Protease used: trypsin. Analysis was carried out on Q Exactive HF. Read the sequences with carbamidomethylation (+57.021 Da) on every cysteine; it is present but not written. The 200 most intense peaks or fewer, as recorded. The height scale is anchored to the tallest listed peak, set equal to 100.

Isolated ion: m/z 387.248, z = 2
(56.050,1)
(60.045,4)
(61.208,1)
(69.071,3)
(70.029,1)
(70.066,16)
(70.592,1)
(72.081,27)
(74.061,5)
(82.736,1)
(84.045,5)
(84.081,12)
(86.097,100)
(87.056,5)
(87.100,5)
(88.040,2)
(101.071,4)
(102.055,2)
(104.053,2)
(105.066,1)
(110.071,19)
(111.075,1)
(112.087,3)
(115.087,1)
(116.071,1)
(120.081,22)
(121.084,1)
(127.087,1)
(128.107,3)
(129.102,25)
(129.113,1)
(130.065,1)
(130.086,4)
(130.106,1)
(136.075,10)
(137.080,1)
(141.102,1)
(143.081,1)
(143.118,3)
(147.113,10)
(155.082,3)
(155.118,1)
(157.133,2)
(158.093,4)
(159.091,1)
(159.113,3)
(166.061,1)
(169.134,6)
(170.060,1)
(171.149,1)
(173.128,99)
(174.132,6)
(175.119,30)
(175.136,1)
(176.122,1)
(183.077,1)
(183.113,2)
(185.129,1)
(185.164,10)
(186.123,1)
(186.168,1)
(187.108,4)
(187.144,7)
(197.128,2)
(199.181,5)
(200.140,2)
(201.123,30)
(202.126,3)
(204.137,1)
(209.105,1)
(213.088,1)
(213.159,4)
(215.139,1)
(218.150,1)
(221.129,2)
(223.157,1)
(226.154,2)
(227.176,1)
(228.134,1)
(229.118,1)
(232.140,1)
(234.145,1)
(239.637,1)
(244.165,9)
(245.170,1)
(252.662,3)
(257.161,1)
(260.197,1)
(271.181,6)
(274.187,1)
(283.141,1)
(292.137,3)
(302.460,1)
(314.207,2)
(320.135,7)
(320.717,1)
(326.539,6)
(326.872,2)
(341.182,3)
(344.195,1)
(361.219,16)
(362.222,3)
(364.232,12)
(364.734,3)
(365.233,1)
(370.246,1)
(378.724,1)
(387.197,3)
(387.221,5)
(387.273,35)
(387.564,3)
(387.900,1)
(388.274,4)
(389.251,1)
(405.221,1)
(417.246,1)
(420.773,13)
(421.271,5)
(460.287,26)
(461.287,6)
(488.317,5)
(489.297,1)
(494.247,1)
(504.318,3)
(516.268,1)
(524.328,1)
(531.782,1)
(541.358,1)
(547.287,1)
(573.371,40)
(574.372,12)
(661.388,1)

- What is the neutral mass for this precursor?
  A neutral mass of 772.481 Da follows from (m/z − 1.00728) × 2.

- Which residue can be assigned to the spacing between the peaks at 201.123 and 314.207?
  Gap 113.084: leucine or isoleucine (L/I), residue mass 113.084.

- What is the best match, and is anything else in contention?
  {"SIIVSVR": "secure, 99%"}

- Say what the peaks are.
  86.097 is imm(L/I), 173.128 is a2, 573.371 is y5, 201.123 is b2, 175.119 is y1, 72.081 is imm(V), 460.287 is y4, 361.219 is y3, 574.372 is y5 iso1, 185.164 is IV-28 internal, 174.132 is a2 iso1, 461.287 is y4 iso1, 199.181 is II-28 internal, 87.100 is imm(L/I) iso1, 213.159 is IV internal, 60.045 is a1, 158.093 is y1-17, 187.108 is VS internal, 202.126 is b2 iso1, 112.087 is imm(R-17), 159.113 is VS-28 internal, 362.222 is y3 iso1, 183.113 is b2-18, 314.207 is b3, 344.195 is y3-17, 257.161 is y2-17, 274.187 is y2, 129.113 is imm(R), 176.122 is y1 iso1, 227.176 is II internal, 175.136 is a2 iso2, 186.168 is IV-28 internal iso1

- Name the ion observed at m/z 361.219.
  The m/z 361.219 peak is y3, meaning the last 3 residues (SVR), charge 1+.

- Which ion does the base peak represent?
  The ion imm(L/I) accounts for m/z 86.097: the immonium ion of leucine or isoleucine.

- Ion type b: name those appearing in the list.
  b2 and b3.